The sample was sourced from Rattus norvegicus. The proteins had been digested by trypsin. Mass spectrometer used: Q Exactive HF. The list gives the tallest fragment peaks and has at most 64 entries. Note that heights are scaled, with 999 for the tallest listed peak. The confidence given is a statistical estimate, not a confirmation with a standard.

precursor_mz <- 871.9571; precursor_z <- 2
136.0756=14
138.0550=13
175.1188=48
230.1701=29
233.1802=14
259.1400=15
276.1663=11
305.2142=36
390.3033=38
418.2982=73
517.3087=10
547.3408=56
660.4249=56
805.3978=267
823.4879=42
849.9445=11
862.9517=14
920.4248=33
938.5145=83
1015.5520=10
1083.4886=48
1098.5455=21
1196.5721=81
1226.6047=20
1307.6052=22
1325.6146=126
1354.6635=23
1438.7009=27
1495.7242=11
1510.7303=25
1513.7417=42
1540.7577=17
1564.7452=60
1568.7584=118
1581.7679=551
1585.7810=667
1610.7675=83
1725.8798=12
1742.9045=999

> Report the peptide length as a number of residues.
11 amino acid residues.

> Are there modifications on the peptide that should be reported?
Yes, a TMTpro tag on the N-terminus and carbamidomethylation on C6.

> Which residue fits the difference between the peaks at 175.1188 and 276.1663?
The match is threonine (T): gap 101.0475, residue mass 101.0477.

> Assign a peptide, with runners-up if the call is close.
(tmtpro)-IELYDC(cam)QQITR [99%]

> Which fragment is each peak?
- 175.1188: y1
- 276.1663: y2
- 517.3087: y4
- 805.3978: y6
- 920.4248: y7
- 1083.4886: y8
- 1196.5721: y9
- 1325.6146: y10
- 418.2982: b1
- 547.3408: b2
- 660.4249: b3
- 823.4879: b4
- 938.5145: b5
- 1098.5455: b6
- 1226.6047: b7
- 1354.6635: b8
- 259.1400: y2-NH3
- 1307.6052: y10-H2O
- 390.3033: a1
- 862.9517: parent-H2O++
- 1742.9045: parent
- 136.0756: imm. Y
- 305.2142: cleaved tag

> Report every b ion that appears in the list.
b1, b2, b3, b4, b5, b6, b7 and b8.